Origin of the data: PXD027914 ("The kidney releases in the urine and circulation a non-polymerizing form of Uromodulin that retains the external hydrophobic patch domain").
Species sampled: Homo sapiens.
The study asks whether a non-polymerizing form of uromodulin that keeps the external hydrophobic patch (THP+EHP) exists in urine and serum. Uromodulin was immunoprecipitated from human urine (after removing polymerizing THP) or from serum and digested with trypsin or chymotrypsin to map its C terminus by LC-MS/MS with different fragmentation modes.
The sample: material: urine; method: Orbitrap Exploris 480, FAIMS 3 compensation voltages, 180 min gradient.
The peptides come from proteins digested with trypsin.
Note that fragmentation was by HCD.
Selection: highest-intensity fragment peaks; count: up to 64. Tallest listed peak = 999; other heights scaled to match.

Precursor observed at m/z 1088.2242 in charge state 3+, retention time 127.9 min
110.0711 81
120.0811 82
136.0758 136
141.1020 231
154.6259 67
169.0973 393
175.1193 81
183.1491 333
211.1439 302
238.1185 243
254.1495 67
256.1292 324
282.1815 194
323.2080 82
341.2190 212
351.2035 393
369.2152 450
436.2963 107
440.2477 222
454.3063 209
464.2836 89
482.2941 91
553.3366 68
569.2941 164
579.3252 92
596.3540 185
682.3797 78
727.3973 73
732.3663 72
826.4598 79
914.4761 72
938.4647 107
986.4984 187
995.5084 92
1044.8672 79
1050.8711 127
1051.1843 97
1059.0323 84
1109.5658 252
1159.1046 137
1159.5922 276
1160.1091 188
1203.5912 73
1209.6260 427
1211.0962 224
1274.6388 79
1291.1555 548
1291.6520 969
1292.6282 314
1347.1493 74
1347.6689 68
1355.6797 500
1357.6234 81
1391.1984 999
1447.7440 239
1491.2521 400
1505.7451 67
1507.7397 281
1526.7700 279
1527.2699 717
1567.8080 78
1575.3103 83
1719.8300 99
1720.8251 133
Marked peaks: y1+ (175.12); y6+ (596.35); y7+ (727.40); y8+ (826.46); y9+ (986.50); y14+ (1507.74); y16+ (1719.83); y17++ (938.46); y19++ (1059.03); y20++ (1109.57); y21++ (1159.10); y22++ (1209.63); y23++ (1291.16); y24++ (1355.68); y25++ (1391.20); y26++ (1447.74); y27++ (1491.25); y28++ (1526.77); y29++ (1575.31); b2+ (211.14); b3+ (282.18); b4+ (369.22); b5+ (482.29); b6+ (553.34); b7+ (682.38); y6-NH3+ (579.33); y24-NH3++ (1347.15); b4-H2O+ (351.20); b5-H2O+ (464.28); a2+ (183.15); a4+ (341.22); a5+ (454.31); internal PA-CO (141.10); internal PA (169.10); internal PAS-H2O (238.12); internal PAS (256.13); internal PASLAE (569.29); imm. Y (136.08); y23++ iso1 (1291.65); y28++ iso1 (1527.27); y16+ iso1 (1720.83)
Candidate: LPASLAEYTVTQLRPN(deam)ATYSVC(cam)VMPLGPGR
Estimated confidence: 95%
Modified residues: deamidation on N16 and carbamidomethylation on C22; Calculated mass: 3261.6526 Da; Error: -0.6 ppm; Bonds covered: 19 of 29; Source protein: Vasorin (VASN, Q6EMK4); Residues: 513-542; Residues the ladder does not order: Q12-L13, P15-N16, A17-V21, P25-G29